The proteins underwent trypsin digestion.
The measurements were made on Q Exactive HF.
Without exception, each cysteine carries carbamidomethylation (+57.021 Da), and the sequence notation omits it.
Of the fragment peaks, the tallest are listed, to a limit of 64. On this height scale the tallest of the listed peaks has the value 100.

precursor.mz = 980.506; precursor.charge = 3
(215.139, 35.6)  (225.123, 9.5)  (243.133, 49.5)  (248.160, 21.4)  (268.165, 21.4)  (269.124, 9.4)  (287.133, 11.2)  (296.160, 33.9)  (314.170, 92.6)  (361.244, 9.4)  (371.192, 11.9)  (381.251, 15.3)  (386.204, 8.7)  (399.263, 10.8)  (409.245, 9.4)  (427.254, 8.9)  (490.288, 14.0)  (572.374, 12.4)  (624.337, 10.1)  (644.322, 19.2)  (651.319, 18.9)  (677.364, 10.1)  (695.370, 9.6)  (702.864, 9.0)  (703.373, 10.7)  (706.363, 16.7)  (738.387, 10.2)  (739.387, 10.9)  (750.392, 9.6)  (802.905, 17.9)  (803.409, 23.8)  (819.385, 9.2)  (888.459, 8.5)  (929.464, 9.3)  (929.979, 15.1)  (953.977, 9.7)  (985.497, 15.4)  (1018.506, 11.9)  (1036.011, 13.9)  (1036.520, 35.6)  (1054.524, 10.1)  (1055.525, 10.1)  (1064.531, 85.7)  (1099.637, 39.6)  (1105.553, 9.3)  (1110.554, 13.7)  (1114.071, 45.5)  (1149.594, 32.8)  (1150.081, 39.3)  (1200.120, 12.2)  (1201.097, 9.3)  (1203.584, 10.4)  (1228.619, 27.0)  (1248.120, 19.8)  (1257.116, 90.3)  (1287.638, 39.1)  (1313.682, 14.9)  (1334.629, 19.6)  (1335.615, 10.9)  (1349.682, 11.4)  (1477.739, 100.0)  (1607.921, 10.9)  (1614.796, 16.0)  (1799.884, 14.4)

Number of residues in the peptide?
Residues: 29.

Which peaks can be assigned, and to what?
215.139 a2; 225.123 b2-18; 243.133 b2; 248.160 y2; 287.133 internal GGTA; 296.160 b3-18; 314.170 b3; 361.244 y3; 386.204 internal TGIN; 399.263 a4; 409.245 b4-18; 427.254 b4; 490.288 y4; 624.337 b7-18; 695.370 b8-18; 706.363 y6; 739.387 y13^2; 985.497 y18^2; 1036.011 y19^2; 1055.525 y20-18^2; 1064.531 y20^2; 1105.553 y21-17^2; 1114.071 y21^2; 1149.594 y22^2; 1200.120 y23^2; 1228.619 y24^2; 1248.120 y25-18^2; 1257.116 y25^2; 1313.682 y26^2; 1477.739 y13; 1614.796 y14; 1799.884 y16

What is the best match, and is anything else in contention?
ELAIGGTAVGTGINAHPEFGELVSEEITK - very strong

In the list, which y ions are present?
y2, y3, y4, y6, y13, y14, y16, y18, y19, y20, y21, y22, y23, y24, y25 and y26.

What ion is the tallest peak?
m/z 1477.739 is y13: the last 13 residues (PEFGELVSEEITK), charge 1+.